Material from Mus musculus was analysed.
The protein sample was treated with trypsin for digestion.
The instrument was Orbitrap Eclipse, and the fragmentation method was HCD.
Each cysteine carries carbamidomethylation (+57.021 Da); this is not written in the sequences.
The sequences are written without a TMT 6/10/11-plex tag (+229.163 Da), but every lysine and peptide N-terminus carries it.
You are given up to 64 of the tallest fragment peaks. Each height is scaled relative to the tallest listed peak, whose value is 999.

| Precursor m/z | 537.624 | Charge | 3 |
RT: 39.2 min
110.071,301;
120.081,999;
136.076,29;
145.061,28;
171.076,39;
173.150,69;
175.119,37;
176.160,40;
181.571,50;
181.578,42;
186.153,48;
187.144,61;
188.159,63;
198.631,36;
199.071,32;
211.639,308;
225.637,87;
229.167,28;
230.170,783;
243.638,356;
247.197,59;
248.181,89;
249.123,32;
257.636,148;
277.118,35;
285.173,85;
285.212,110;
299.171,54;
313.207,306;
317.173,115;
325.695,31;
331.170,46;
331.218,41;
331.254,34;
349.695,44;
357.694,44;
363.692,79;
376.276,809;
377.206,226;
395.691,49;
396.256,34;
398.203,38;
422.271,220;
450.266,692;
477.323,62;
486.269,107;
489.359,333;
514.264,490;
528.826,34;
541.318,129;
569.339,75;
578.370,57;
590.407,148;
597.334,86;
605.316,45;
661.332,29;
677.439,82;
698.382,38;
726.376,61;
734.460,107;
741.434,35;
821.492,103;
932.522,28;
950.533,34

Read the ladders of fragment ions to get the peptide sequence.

A neutral mass of 1609.850 Da follows from the precursor at m/z 537.624 with charge 3+.

y series read C-terminus first; origin at water plus a proton (19.018):
y1 376.276: +357.258 = K(+229.16)
y2 489.359: +113.083 = L/I
y3 590.407: +101.048 = T
y4 677.439: +87.032 = S
y5 734.460: +57.021 = G
y6 821.492: +87.032 = S
y7 950.533: +129.041 = E
The last y ion falls 660.32 short of MH+, which corresponds to a stretch of undetermined residues

Start at 1.007 (a proton) and follow the b series from the N-terminus:
b1 377.206: +376.199 = M(+15.99) with the terminal +229.16
b2 514.264: +137.058 = H
b3 661.332: +147.068 = F

The peptide that matches is M[Oxidation]HFESGSTLK, with a calculated mass of 1609.854 Da. The mass differences alone cannot distinguish L from I.

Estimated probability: 99%
Peak identities: immonium F 120.081, y1 376.276, intact tag 230.170, b2-CH4SO 450.266, b2 514.264, y2 489.359, immonium H 110.071, b1 377.206, b2++ 257.636, y3 590.407, y5 734.460, a2 486.269, y6 821.492, b3-CH4SO 597.334, y4 677.439, b4-CH4SO 726.376, b4++ 395.691, b3++ 331.170, int FE 277.118, y7 950.533, int FE-CO 249.123, b3 661.332, y7-H2O 932.522, int SG 145.061